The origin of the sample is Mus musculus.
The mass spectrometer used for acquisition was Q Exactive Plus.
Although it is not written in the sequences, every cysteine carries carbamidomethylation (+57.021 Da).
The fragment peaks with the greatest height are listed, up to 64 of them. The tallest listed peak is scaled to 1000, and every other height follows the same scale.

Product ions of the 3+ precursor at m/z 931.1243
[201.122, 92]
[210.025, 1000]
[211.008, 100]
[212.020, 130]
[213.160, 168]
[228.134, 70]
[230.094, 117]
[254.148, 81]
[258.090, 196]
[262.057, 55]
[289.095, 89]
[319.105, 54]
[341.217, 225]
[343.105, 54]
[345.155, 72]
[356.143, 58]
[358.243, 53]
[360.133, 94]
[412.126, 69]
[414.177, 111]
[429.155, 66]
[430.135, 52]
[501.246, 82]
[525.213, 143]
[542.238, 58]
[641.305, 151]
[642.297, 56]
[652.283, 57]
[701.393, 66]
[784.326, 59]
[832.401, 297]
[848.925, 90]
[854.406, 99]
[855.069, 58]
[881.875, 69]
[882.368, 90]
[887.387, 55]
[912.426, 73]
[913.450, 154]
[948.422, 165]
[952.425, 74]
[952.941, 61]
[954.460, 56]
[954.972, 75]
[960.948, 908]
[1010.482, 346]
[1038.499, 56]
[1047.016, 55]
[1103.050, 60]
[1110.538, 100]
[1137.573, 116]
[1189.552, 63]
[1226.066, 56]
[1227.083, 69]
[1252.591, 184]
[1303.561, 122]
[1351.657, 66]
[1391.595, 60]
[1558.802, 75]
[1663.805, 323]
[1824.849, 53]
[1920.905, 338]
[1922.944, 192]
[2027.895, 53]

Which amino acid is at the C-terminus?
That is lysine (K).

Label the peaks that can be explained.
701.393: y6, 1137.573: y9, 1252.591: y10, 1351.657: y11, 1663.805: y14, 832.401: y14++, 912.426: y15++, 1920.905: y16, 960.948: y16++, 1010.482: y17++, 1110.538: y19++, 1226.066: y21++, 213.160: b2, 341.217: b3, 501.246: b4, 952.425: y16-NH3++, 641.305: b6-H2O, 642.297: b6-NH3, 201.122: internal SI, 228.134: internal VQ, 230.094: internal PC-CO, 258.090: internal PC, 289.095: internal QC, 319.105: internal CAS, 360.133: internal QCA, 952.941: y16-NH3++ iso1

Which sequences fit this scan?
LVQCASIVPCPNTVDCYIARPTEK - 99%

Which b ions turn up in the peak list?
b2, b3 and b4.

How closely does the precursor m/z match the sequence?
The error is +0.3 ppm, given a calculated m/z of 931.1240.